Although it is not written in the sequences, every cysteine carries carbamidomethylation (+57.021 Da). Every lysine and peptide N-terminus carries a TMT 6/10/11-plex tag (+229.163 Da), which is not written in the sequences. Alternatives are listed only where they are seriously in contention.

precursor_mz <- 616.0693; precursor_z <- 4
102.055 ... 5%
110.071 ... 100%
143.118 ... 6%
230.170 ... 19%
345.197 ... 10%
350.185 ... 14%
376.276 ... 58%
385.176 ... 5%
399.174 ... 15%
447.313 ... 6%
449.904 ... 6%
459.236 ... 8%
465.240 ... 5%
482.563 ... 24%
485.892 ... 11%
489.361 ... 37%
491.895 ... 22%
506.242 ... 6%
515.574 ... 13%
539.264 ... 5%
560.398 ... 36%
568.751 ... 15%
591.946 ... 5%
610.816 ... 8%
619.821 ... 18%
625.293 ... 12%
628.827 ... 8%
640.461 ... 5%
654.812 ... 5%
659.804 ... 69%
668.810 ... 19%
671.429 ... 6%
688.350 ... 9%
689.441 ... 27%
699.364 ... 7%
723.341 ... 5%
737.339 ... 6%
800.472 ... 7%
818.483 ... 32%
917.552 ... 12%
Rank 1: DERS(ph)PQNLSHAVEEALK (99%)
Mods: phosphorylation on S4
Elemental formula: C96[13C]8H172N27[15N]2O37P
Calculated mass: 2460.2416 Da
Error: +2.7 ppm
Species: Rattus norvegicus
Neutral mass: 2460.248 Da
Residues the ladder does not order: E2-S4, P5-N7
Annotated peaks: immonium E at 102.06 | immonium H at 110.07 | cleaved tag at 230.17 | b1 at 345.20 | b4-H3PO4++ at 350.19 | y1 at 376.28 | b4++ at 399.17 | y2 at 489.36 | b10+++ at 491.90 | b11+++ at 515.57 | y3 at 560.40 | b7++ at 568.75 | b9-H3PO4++ at 619.82 | b8++ at 625.29 | b9-H2O++ at 659.80 | b9++ at 668.81 | y4-H2O at 671.43 | b10-H3PO4++ at 688.35 | y4 at 689.44 | b4-H3PO4 at 699.36 | b10++ at 737.34 | y5-H2O at 800.47 | y5 at 818.48 | y6 at 917.55

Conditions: The sample analysed here came from Rattus norvegicus. Sample conditions: strain: INS-1E; material: cell lysate; medium: Krebs-Ringer bicarbonate HEPES buffer; extract: TiO2 phosphopeptide-enriched; multiplexed conditions: high glucose 16.7 mM and low glucose 2.5 mM at 5, 30 and 60 min. The peptides result from digestion with trypsin. Spectra were acquired on LTQ Orbitrap Elite.